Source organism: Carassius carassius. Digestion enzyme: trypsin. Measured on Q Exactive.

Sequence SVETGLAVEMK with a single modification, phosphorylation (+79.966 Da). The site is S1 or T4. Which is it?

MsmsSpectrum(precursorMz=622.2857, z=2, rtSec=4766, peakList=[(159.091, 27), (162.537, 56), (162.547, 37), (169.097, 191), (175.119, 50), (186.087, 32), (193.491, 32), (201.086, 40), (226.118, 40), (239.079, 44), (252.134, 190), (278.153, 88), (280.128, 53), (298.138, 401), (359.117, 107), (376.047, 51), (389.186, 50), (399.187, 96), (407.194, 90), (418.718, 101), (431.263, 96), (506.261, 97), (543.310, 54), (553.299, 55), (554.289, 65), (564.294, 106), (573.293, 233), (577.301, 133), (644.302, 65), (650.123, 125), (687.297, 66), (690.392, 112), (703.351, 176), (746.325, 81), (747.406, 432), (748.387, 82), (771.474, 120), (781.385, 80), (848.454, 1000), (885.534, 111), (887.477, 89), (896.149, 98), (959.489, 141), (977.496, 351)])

For y8 at 848.454 and y9 at 977.496, S1 gives a match and placement on T4 gives none. Site = S1; peptide = S(ph)VETGLAVEMK.

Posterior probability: 0.99
Peak assignments:
m/z 278.153: y2 +MK
m/z 407.194: y3 +E
m/z 506.261: y4 +V
m/z 577.301: y5 +A
m/z 747.406: y7 +GL
m/z 848.454: y8 +T
m/z 977.496: y9 +E
m/z 389.186: y3-H2O
m/z 959.489: y9-H2O
m/z 169.097: b2-H3PO4
m/z 298.138: b3-H3PO4
m/z 399.187: b4-H3PO4
m/z 239.079: a2
m/z 573.293: prec-H3PO4^2